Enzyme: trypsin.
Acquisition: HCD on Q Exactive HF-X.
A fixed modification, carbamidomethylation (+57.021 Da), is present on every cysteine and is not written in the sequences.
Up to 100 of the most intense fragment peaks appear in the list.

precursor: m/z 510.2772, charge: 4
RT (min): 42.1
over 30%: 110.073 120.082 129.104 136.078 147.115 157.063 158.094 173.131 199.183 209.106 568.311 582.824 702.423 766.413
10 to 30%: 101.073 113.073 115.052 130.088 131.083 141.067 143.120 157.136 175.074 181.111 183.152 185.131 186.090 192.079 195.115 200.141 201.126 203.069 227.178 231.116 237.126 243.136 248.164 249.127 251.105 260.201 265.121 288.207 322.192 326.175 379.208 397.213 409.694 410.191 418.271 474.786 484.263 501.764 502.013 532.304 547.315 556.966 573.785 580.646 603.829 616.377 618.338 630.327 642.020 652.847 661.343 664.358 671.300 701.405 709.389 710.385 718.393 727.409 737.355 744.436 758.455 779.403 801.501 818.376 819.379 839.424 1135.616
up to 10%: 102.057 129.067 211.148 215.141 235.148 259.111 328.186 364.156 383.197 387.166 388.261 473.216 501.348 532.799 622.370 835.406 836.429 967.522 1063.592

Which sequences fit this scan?
NALAHPLDAPAKEYEGLTK, probability 0.99

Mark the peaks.
102.057 E immonium | 110.073 H immonium | 129.104 y1-H2O | 130.088 y1-NH3 | 136.078 Y immonium | 147.115 y1 | 158.094 a2 | 186.090 b2 | 201.126 y4-NH3(2+) | 248.164 y2 | 322.192 int(LAH) | 326.175 int(PLD) | 379.208 y10(3+) | 397.213 int(PLDA) | 418.271 y4 | 484.263 y8(2+) | 547.315 y5 | 556.966 y15(3+) | 568.311 y10(2+) | 580.646 y16(3+) | 603.829 y11(2+) | 618.338 y17(3+) | 642.020 y18(3+) | 661.343 y12(2+) | 710.385 y6 | 766.413 y14(2+) | 839.424 y7 | 967.522 y8 | 1135.616 y10

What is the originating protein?
GntR family transcriptional regulator (RAK27_00780, A0AAW9JU21, Carnobacterium maltaromaticum), residues 69 to 87.

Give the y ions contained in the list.
y1, y2, y4, y5, y6, y7, y8, y10, y11, y12, y14, y15, y16, y17 and y18.

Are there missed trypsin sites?
Yes, 1: after K12.